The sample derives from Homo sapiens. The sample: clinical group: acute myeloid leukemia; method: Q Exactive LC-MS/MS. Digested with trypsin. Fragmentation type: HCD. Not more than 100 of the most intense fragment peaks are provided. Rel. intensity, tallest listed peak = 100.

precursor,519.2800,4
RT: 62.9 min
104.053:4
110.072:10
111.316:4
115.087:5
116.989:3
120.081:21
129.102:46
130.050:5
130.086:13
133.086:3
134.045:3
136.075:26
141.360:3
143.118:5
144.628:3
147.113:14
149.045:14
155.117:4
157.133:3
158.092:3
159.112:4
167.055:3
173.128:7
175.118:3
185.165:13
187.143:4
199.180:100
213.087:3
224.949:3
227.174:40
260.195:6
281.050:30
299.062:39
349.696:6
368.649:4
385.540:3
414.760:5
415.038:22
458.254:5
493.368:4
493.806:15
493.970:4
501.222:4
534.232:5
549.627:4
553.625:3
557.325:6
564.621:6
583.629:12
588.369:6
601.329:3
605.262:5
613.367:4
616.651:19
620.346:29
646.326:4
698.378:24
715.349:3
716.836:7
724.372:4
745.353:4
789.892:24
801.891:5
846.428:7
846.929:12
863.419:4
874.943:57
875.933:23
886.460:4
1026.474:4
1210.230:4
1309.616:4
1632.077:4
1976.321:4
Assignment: LIVGLMRPPAYC[Carbamidomethyl]DAKEIK 0.90
Elemental formula: C93H156N24O25S2
Theoretical neutral mass: 2073.1115 Da
Precursor mass error: -9.9 ppm
Intensity explained: 50%
Cleavages seen: 11 of 17
Taxon: Homo sapiens
Residues the ladder does not order: P8-A10, C12-D13, A14-E16
Labelled peaks: imm M (104.053); y1-H2O+ (129.102); y1-NH3+ (130.086); imm Y (136.075); y1+ (147.113); a2+ (199.180); b2+ (227.174); y2+ (260.195); internal-GLMR (458.254); y14+++ (564.621); y15+++ (583.629); y5+ (588.369); y16+++ (616.651); y11++ (646.326); y12++ (724.372); y13++ (789.892); y14++ (846.428); y14++ M+1 (846.929); y7+ (863.419); y15++ (874.943); y8+ (1026.474)